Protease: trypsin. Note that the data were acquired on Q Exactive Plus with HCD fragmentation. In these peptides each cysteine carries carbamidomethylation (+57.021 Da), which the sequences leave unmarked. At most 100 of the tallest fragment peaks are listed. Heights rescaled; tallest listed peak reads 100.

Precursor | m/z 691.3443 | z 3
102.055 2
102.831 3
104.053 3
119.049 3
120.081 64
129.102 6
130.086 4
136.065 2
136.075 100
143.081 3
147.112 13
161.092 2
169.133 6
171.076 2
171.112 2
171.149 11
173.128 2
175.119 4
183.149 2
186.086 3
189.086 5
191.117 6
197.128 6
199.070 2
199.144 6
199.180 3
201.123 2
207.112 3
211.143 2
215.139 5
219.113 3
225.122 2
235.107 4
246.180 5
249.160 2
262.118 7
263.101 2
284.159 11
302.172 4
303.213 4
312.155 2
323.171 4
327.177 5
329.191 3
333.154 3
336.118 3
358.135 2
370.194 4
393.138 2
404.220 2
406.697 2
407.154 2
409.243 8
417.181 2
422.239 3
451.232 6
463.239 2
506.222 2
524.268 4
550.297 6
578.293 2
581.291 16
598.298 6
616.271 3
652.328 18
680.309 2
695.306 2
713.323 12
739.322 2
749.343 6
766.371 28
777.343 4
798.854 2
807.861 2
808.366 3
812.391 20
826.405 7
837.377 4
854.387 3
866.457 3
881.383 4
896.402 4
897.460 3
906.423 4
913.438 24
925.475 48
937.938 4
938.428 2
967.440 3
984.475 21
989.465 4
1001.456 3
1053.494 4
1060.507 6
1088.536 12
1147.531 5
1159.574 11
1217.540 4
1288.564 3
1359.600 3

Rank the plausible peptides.
  VPPQQFDLYAFNAGDYVK 99%

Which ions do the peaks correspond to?
120.08,F immonium
129.10,y1-H2O
130.09,y1-NH3
136.08,Y immonium
147.11,y1
169.13,a2
186.09,internal-NA
191.12,internal-AF-CO
197.13,b2
207.11,internal-YA-CO
219.11,internal-AF
235.11,internal-YA
246.18,y2
262.12,internal-FN
263.10,internal-FD
323.17,internal-PPQ
333.15,internal-AFN
336.12,internal-GDY
358.14,internal-NAGD
407.15,internal-AGDY
409.24,y3
422.24,b4
524.27,y4
550.30,b5
581.29,y5
598.30,internal-PPQQF
616.27,internal-PQQFD
652.33,y6
713.32,internal-PPQQFD
749.34,y7-NH3
766.37,y7
812.39,b7
913.44,y8
925.48,b8
967.44,y9-NH3
984.48,y9
1088.54,b9
1147.53,y10
1159.57,b10

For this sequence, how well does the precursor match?
Error +2.9 ppm vs. calculated m/z 691.3423.

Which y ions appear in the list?
y1, y2, y3, y4, y5, y6, y7, y8, y9 and y10.

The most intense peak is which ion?
The peak at m/z 136.075 is Y immonium: the immonium ion of tyrosine.